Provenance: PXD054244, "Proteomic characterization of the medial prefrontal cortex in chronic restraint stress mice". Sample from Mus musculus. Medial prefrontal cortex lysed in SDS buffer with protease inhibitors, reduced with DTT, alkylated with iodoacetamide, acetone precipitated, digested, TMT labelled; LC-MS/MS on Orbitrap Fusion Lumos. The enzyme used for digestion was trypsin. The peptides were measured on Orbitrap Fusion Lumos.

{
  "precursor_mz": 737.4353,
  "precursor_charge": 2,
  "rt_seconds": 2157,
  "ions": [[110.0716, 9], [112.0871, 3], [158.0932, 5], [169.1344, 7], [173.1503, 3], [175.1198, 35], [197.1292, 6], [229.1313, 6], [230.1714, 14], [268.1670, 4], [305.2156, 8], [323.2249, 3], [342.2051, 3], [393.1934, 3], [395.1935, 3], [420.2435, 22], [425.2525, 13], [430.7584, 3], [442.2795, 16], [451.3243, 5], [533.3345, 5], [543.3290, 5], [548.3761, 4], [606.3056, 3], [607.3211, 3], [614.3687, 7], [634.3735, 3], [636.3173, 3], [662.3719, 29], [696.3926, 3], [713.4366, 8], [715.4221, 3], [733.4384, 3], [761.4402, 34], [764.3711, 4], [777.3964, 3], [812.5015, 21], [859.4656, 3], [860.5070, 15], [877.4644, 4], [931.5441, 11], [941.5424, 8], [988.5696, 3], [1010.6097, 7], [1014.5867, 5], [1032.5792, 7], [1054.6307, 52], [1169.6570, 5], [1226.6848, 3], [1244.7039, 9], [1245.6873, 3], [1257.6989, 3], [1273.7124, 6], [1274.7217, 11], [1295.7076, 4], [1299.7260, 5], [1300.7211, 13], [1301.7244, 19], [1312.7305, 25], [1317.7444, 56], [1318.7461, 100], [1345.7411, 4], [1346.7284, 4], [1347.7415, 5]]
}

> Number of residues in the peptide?
Length: 11 residues.

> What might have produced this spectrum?
1. [+304.2071]-DLEVVATPVAR (confidence 99%)

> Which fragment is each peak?
175.1198 y1; 442.2795 y4; 543.3290 y5; 614.3687 y6; 713.4366 y7; 812.5015 y8; 941.5424 y9; 1054.6307 y10; 420.2435 b1; 533.3345 b2; 662.3719 b3; 761.4402 b4; 860.5070 b5; 931.5441 b6; 1032.5792 b7; 158.0932 y1-NH3; 229.1313 y2-NH3; 425.2525 y4-NH3; 1014.5867 b7-H2O; 634.3735 a3; 169.1344 int(PV-CO); 197.1292 int(PV); 268.1670 int(PVA); 342.2051 int(LEV); 112.0871 imm(R-NH3); 305.2156 intact tag

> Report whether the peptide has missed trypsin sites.
No site was missed.

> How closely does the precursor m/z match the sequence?
+2.5 ppm, based on a calculated m/z of 737.4334.

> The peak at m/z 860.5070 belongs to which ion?
m/z 860.5070: b5, the first 5 residues (DLEVV), charge 1+.

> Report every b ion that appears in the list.
b1, b2, b3, b4, b5, b6 and b7.